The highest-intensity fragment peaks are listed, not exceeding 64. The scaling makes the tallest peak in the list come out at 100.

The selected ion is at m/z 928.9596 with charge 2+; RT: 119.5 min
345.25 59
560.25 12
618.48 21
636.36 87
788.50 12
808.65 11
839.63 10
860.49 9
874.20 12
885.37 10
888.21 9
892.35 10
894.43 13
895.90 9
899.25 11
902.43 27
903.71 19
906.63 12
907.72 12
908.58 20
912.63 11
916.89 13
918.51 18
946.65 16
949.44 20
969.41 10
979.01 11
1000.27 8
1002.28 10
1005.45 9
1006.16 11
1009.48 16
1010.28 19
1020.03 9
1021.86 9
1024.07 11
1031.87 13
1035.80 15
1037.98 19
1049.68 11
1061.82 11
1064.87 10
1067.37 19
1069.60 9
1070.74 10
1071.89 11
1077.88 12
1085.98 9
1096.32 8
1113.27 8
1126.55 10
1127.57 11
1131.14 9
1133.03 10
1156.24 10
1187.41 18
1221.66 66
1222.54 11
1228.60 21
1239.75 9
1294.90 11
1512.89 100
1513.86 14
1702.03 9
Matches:
1. [TMT6plex]-N[Deamidated]SWGLNFGDQGYIR, 60%
Neutral mass: 1855.905 Da
Fragment matches:
345.25 59 b1
560.25 12 ?
618.48 21 b3 or y5-H2O
636.36 87 y5
788.50 12 b5
808.65 11 y7
839.63 10 ?
860.49 9 ?
874.20 12 ?
885.37 10 b6-NH3
888.21 9 ?
892.35 10 ?
894.43 13 ?
895.90 9 ?
899.25 11 ?
902.43 27 b6
903.71 19 ?
906.63 12 ?
907.72 12 ?
908.58 20 ?
912.63 11 ?
916.89 13 ?
918.51 18 ?
946.65 16 ?
949.44 20 ?
969.41 10 ?
979.01 11 ?
1000.27 8 ?
1002.28 10 ?
1005.45 9 ?
1006.16 11 ?
1009.48 16 ?
1010.28 19 ?
1020.03 9 ?
1021.86 9 ?
1024.07 11 ?
1031.87 13 ?
1035.80 15 ?
1037.98 19 ?
1049.68 11 b7
1061.82 11 ?
1064.87 10 ?
1067.37 19 ?
1069.60 9 y9
1070.74 10 ?
1071.89 11 ?
1077.88 12 ?
1085.98 9 ?
1096.32 8 ?
1113.27 8 ?
1126.55 10 ?
1127.57 11 ?
1131.14 9 ?
1133.03 10 ?
1156.24 10 ?
1187.41 18 ?
1221.66 66 b9
1222.54 11 b9 iso1
1228.60 21 ?
1239.75 9 y11
1294.90 11 ?
1512.89 100 y13
1513.86 14 y13 iso1
1702.03 9 ?

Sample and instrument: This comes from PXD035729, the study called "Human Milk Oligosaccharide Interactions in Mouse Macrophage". The sample was taken from Mus musculus. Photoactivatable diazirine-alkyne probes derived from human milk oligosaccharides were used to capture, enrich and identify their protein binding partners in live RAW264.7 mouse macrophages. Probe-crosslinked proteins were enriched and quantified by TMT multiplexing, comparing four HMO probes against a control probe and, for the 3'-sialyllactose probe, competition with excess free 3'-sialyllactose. Digestion protease: trypsin. Ion dissociation was performed by CID. Fragment m/z values are accurate only to about 0.5.